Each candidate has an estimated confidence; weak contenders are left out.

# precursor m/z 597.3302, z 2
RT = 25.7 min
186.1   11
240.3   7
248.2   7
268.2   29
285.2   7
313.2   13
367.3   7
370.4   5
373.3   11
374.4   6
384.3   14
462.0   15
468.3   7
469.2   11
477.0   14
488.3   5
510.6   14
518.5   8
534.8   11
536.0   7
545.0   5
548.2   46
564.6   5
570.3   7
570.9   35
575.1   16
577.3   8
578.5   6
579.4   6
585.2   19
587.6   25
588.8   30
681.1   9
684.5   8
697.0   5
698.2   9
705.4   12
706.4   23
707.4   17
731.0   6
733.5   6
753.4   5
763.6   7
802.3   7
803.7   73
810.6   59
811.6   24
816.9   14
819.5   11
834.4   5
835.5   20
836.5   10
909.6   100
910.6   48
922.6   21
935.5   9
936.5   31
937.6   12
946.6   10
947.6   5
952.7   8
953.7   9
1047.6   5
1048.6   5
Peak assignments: y2 (248.2), b2-NH3 (268.2), b2 (285.2), b3-NH3 (367.3), b3 (384.3), y4 (510.6), y9(2+) (548.2), prec-H2O(2+) (588.8), b6 (684.5), y6 (753.4), y7 (810.6), y7 isotope (811.6), y8 (909.6), y8 isotope (910.6), b8 (946.6), b8 isotope (947.6), b9 (1047.6)
Best candidate: VK[Carbamidomethyl]VGNEYVTK
Confidence: 80%
Runners-up: [Carbamidomethyl]-VKVGNEYVTK, 10%
Too few site-determining ions to place the modification firmly.

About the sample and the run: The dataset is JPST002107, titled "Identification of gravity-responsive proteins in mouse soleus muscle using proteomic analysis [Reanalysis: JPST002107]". The biological material was derived from Mus musculus. Recorded for this sample: strain: C57BL/6J; material: soleus muscle; treatment: hypergravity. Proteins were digested with trypsin. Source instrument: LTQ Orbitrap Elite. Fragment masses are of low resolution, good to about 0.5 m/z.